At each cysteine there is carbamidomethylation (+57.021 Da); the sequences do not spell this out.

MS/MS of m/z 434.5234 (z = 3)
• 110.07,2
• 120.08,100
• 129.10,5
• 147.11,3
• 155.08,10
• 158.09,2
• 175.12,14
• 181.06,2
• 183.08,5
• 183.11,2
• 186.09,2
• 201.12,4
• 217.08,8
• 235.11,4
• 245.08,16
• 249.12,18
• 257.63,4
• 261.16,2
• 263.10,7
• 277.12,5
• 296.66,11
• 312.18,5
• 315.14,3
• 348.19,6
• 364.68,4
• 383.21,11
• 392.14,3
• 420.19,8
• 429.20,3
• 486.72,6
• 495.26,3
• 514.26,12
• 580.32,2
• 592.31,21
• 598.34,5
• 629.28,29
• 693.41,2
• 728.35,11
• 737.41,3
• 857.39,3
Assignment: (-18.01)-EAFDEVDMAHR (moderate, 70%)
Observed mass: 1300.548 Da
Annotation: 110.07 -> H immonium | 120.08 -> F immonium | 155.08 -> a2 | 158.09 -> y1-NH3 | 175.12 -> y1 | 183.08 -> b2 | 235.11 -> internal FD-CO | 245.08 -> internal DE | 257.63 -> y4++ | 263.10 -> internal FD | 312.18 -> y2 | 315.14 -> y5++ | 364.68 -> y6++ | 383.21 -> y3 | 392.14 -> internal FDE | 420.19 -> y7-H2O++ | 429.20 -> y7++ | 486.72 -> y8++ | 514.26 -> y4 | 629.28 -> y5 | 728.35 -> y6 | 857.39 -> y7

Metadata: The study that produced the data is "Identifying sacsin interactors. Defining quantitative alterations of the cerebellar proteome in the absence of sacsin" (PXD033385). Species in the dataset: Homo sapiens and Mus musculus. Recorded for this sample: strain: C57BL/6; material: cerebellum; genotype: wild type; extract: whole tissue lysate (8 M urea); method: Orbitrap Exploris 480. Protease: trypsin. Fragmentation was done with HCD.